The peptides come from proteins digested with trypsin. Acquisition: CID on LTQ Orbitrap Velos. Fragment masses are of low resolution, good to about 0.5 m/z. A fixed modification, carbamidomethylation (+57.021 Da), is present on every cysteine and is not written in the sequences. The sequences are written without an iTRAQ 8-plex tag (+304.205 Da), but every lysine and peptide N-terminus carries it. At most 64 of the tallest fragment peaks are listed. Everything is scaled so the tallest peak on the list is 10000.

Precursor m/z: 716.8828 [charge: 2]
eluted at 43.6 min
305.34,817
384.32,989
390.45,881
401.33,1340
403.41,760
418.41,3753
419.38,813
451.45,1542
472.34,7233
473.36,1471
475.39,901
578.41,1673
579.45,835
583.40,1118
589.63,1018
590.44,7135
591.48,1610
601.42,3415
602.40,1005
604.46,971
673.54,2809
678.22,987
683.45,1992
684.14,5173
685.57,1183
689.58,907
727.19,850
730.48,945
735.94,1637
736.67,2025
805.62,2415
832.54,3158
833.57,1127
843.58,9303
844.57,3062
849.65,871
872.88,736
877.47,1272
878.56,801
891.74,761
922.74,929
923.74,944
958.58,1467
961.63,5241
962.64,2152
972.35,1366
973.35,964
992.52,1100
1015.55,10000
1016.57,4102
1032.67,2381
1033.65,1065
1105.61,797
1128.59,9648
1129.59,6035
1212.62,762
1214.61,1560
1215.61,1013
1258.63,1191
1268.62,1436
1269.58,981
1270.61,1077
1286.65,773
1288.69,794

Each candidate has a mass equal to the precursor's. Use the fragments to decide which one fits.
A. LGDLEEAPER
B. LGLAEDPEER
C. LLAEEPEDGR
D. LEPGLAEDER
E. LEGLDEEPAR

Choice A (LGDLEEAPER).

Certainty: secure
Matched peaks:
* 384.32 = y3-NH3
* 390.45 = a1
* 401.33 = y3
* 418.41 = b1
* 419.38 = b1+i
* 472.34 = y4
* 473.36 = y4+i
* 475.39 = b2
* 583.40 = y5-H2O
* 590.44 = b3
* 591.48 = b3+i
* 601.42 = y5
* 602.40 = y5+i
* 685.57 = b4-H2O
* 730.48 = y6
* 832.54 = b5
* 833.57 = b5+i
* 843.58 = y7
* 844.57 = y7+i
* 958.58 = y8
* 961.63 = b6
* 962.64 = b6+i
* 1015.55 = y9
* 1016.57 = y9+i
* 1032.67 = b7
* 1033.65 = b7+i
* 1258.63 = b9